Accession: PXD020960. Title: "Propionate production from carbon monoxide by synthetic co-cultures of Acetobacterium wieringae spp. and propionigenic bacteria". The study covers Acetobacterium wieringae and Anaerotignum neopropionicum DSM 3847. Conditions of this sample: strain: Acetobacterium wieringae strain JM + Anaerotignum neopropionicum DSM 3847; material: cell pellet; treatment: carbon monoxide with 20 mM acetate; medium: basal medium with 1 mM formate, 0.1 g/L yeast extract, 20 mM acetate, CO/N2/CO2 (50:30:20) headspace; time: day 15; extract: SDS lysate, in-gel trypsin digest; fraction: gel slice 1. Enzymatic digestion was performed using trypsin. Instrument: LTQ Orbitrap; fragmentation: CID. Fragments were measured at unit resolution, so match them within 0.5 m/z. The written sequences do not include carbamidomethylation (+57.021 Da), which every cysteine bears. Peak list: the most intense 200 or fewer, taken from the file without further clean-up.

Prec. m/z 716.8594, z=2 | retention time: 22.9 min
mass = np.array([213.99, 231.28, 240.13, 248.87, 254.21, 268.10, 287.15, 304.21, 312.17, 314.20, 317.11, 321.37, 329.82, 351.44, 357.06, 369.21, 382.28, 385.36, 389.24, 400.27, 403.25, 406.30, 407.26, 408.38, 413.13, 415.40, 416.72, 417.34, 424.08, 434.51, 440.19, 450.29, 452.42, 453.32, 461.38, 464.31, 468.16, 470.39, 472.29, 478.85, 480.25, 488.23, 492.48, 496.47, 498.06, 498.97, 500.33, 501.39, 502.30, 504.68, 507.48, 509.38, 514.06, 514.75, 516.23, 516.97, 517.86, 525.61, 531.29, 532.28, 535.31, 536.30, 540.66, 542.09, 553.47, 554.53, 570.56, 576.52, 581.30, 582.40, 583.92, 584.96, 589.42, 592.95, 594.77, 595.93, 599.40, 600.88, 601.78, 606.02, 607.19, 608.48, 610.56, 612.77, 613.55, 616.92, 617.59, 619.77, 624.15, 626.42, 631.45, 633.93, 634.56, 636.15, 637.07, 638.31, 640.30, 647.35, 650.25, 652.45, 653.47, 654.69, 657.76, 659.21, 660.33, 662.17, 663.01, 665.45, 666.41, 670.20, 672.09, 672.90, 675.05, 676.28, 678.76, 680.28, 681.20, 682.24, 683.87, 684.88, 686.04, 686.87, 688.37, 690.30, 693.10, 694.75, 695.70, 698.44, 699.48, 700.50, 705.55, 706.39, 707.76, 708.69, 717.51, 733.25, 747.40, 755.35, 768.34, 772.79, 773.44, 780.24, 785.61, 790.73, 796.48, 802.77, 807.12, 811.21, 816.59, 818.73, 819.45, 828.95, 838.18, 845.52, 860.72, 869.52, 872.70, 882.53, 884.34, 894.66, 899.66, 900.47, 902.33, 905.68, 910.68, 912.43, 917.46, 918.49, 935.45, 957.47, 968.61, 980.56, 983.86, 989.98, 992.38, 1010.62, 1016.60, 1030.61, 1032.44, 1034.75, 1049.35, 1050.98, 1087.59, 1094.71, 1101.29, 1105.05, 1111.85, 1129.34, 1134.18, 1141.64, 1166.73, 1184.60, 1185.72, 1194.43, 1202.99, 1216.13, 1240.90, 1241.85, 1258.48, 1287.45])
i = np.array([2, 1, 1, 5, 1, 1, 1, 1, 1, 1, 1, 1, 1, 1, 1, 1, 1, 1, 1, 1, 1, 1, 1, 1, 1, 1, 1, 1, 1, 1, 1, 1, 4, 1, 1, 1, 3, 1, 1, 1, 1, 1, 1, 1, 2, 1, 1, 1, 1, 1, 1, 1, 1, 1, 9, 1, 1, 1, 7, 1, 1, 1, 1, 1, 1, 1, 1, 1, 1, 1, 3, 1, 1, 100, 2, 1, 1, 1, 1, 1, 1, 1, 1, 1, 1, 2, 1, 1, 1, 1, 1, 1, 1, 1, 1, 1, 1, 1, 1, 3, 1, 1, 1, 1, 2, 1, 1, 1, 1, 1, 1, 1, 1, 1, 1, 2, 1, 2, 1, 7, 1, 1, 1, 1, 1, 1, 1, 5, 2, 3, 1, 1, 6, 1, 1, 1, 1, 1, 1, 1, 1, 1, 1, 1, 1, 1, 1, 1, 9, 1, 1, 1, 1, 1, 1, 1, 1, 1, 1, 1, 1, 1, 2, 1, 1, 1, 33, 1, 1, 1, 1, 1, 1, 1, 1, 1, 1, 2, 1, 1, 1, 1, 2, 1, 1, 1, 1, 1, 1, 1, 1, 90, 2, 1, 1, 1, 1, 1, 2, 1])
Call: TM(ox)PGITVGENIER
Confidence: 0.99
Molecular formula: C59H101N17O22S; Theoretical neutral mass: 1431.7028 Da; Error: +1.0 ppm; From protein: Acyl-CoA dehydrogenase (acdA_1, A0A136WBL6); Location: 189-201
Assigned peaks: 592.95 -> y11^2+, 1184.60 -> y11, 917.46 -> y8, 816.59 -> y7, 516.23 -> b5, 531.29 -> y4, 707.76 -> parent-H2O^2+, 698.44 -> b7-H2O, 583.92 -> y11-H2O^2+, 699.48 -> b7-H2O M+1, 1185.72 -> y11 M+1, 1087.59 -> y10, 918.49 -> y8 M+1, 532.28 -> y4 M+1